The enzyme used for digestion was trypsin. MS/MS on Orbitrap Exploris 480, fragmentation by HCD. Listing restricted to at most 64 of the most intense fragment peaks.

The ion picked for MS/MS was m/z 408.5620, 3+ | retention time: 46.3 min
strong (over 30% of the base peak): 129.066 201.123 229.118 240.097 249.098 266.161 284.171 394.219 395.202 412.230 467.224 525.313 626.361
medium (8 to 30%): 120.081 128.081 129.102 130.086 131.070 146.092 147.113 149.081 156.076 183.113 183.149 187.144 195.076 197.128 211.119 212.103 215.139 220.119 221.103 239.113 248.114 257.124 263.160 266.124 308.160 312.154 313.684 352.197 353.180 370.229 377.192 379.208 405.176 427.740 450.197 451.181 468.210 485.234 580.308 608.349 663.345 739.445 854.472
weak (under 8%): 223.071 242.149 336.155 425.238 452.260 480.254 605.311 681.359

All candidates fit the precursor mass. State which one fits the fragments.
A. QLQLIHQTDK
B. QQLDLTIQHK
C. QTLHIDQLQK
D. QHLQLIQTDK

B fits best. Matched ions (b and y): 4 for A, 13 for B, 2 for C and 3 for D.

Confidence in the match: 0.99
Identified fragments:
* 147.113 = y1
* 284.171 = y2
* 412.230 = y3
* 525.313 = y4
* 263.160 = y4++
* 626.361 = y5
* 313.684 = y5++
* 739.445 = y6
* 370.229 = y6++
* 854.472 = y7
* 427.740 = y7++
* 257.124 = b2
* 485.234 = b4
* 129.102 = y1-H2O
* 130.086 = y1-NH3
* 266.161 = y2-H2O
* 394.219 = y3-H2O
* 395.202 = y3-NH3
* 608.349 = y5-H2O
* 239.113 = b2-H2O
* 240.097 = b2-NH3
* 352.197 = b3-H2O
* 353.180 = b3-NH3
* 467.224 = b4-H2O
* 468.210 = b4-NH3
* 580.308 = b5-H2O
* 681.359 = b6-H2O
* 187.144 = int(LT-CO)
* 197.128 = int(LT-H2O)
* 201.123 = int(LD-CO)
* 215.139 = int(LT)
* 229.118 = int(LD)
* 242.149 = int(QL)
* 266.124 = int(QH)
* 379.208 = int(IQH)
* 480.254 = int(TIQH)